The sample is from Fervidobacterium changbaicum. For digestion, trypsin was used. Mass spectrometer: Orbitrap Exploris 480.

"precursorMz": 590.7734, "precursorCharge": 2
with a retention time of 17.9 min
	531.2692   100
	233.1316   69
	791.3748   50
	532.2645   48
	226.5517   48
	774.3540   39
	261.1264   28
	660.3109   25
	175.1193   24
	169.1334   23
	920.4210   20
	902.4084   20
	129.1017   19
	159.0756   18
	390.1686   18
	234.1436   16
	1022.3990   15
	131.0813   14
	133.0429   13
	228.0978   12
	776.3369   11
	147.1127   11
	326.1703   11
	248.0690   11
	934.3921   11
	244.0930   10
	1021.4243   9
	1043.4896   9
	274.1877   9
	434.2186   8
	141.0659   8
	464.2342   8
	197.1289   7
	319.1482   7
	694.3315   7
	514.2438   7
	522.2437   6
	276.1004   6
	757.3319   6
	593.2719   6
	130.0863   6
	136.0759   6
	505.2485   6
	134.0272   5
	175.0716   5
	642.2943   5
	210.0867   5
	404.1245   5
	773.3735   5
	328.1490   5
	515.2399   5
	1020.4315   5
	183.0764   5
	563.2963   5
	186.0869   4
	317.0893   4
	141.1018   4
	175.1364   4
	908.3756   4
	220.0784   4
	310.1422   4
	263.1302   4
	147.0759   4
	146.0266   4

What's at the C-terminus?
Residue: lysine (K).

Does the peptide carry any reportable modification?
Yes, it has oxidation on M1.

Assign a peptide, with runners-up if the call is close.
M(ox)IEPTETESK
Chance of being right: 0.99

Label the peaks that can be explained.
| m/z | ion |
|---|---|
| 147.1127 | y(1)+ |
| 234.1436 | y(2)+ |
| 464.2342 | y(4)+ |
| 593.2719 | y(5)+ |
| 694.3315 | y(6)+ |
| 791.3748 | y(7)+ |
| 920.4210 | y(8)+ |
| 261.1264 | b(2)+ |
| 390.1686 | b(3)+ |
| 129.1017 | y(1)-H2O+ |
| 130.0863 | y(1)-NH3+ |
| 773.3735 | y(7)-H2O+ |
| 774.3540 | y(7)-NH3+ |
| 902.4084 | y(8)-H2O+ |
| 197.1289 | b(2)-CH4SO+ |
| 326.1703 | b(3)-CH4SO+ |
| 233.1316 | a(2)+ |
| 328.1490 | internal-EPT |

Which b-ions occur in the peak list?
b2 and b3.